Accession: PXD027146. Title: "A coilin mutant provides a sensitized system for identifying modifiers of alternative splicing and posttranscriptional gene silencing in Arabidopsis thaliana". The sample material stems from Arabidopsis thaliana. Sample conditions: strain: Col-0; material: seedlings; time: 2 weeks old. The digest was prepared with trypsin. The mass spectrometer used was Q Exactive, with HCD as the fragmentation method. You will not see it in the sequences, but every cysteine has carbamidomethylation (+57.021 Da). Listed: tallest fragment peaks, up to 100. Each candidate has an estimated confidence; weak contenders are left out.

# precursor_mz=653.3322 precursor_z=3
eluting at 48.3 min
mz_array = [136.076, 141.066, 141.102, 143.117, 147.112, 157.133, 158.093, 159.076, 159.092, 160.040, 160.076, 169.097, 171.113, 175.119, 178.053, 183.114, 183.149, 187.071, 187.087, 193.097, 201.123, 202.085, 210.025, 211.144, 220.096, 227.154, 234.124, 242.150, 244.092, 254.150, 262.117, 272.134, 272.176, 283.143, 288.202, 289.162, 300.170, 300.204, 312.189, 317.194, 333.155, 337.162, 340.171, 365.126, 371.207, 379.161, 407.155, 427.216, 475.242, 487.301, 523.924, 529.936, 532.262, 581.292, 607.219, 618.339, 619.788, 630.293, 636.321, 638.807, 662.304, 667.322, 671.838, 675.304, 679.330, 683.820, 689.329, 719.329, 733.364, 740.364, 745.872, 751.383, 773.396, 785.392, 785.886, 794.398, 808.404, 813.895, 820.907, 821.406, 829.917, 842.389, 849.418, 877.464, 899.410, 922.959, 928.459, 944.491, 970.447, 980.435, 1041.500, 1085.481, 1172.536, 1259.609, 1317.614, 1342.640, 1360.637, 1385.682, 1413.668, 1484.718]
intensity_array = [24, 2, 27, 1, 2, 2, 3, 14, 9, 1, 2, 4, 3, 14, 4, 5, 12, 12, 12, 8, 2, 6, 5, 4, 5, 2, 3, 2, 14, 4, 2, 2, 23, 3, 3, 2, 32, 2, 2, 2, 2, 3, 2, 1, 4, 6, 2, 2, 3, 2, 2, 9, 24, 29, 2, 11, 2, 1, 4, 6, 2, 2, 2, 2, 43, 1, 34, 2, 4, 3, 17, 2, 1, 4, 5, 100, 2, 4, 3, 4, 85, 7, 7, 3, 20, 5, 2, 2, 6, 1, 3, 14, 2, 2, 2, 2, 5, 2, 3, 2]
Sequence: LWAPITDSNARDMAVAAR
Confidence in the match: high
PTMs: none; Formula: C84H136N26O26S; Monoisotopic mass: 1956.9840 Da; Explained intensity: 58%; Backbone bonds with an ion: 12 of 17
Matched peaks: 141.102 [int. AP-CO] | 143.117 [int. AV-CO] | 158.093 [y1-NH3] | 159.092 [immonium W] | 169.097 [int. AP] | 171.113 [int. AV] | 175.119 [y1] | 183.149 [int. PI-CO] | 211.144 [int. PI] | 242.150 [int. AVA] | 272.134 [int. RD] | 272.176 [a2] | 300.170 [b2] | 312.189 [int. PIT] | 317.194 [y3] | 371.207 [b3] | 427.216 [int. PITD] | 487.301 [y5] | 529.936 [y15³⁺] | 581.292 [y11²⁺] | 618.339 [y6] | 630.293 [y12-NH3²⁺] | 638.807 [y12²⁺] | 689.329 [y13²⁺] | 733.364 [y7] | 745.872 [y14²⁺] | 785.392 [y15-H2O²⁺] | 785.886 [y15-NH3²⁺] | 794.398 [y15²⁺] | 820.907 [y16-H2O²⁺] | 821.406 [b15²⁺] | 829.917 [y16²⁺] | 922.959 [y17²⁺] | 1360.637 [y13-NH3]